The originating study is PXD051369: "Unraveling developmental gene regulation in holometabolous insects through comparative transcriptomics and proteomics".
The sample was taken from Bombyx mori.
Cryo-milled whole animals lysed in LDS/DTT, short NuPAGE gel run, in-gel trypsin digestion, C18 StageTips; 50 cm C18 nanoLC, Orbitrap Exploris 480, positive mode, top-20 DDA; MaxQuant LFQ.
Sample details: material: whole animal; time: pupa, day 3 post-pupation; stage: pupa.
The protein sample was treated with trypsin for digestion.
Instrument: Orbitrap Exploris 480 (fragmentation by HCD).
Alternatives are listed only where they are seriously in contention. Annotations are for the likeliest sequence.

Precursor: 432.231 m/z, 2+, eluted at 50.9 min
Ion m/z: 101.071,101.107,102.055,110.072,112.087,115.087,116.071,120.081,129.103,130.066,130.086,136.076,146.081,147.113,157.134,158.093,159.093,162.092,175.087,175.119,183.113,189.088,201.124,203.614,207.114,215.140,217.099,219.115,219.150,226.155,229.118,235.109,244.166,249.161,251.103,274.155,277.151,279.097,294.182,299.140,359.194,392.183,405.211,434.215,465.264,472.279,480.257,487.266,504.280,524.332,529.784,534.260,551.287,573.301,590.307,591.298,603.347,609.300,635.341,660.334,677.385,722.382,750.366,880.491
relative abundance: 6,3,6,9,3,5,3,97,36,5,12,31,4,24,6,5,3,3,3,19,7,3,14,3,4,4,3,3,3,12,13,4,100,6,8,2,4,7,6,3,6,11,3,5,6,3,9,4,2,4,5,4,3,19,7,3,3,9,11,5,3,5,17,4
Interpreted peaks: 147.113 -> y1, 244.166 -> y2, 359.194 -> y3, 472.279 -> y4, 635.341 -> y5, 750.366 -> y6, 229.118 -> b2, 392.183 -> b3, 129.103 -> y1-18, 130.086 -> y1-17, 226.155 -> y2-18, 201.124 -> a2, 101.107 -> imm. K, 136.076 -> imm. Y
Best match: IDYIDPK (0.99)
Modified residues: none
Formula: C40H62N8O13
Matched intensity: 46%
Bonds covered: 6 of 6
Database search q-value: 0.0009
Stretches of unproven order: none